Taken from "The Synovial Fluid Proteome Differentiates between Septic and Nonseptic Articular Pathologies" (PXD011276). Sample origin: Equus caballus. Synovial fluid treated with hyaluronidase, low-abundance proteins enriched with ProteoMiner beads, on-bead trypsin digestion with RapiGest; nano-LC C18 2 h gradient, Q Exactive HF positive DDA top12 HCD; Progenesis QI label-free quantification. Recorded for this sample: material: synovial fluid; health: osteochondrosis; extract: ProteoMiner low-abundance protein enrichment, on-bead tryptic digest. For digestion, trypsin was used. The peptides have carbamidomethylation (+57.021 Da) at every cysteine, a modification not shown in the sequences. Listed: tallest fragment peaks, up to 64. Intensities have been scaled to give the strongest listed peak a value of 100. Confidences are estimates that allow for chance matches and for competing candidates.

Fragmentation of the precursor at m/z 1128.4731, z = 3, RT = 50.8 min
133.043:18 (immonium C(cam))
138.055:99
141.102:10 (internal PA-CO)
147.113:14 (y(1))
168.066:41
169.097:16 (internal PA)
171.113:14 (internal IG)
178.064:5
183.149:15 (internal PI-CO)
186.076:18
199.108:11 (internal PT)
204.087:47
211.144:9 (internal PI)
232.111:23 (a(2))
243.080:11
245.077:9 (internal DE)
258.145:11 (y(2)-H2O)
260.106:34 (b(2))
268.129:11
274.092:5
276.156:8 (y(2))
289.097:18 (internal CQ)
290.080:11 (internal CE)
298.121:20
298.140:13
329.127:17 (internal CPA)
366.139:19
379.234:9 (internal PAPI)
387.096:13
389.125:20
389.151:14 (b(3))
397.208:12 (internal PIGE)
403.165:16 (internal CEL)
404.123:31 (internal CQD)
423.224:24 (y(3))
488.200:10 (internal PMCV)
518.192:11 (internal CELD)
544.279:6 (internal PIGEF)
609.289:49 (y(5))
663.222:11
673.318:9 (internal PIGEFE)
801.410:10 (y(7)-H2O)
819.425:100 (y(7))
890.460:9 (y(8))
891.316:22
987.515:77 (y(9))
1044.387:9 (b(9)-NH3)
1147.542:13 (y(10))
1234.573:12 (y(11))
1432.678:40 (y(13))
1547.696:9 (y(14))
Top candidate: VCELDENNSPMCVCQDPTSCPAPIGEFEK
Conf.: strong
Theoretical neutral mass: 3382.3920 Da; Precursor mass error: +1.6 ppm; Explained intensity: 67%; Backbone bonds with an ion: 13 of 28; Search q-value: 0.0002; Taxon: Equus caballus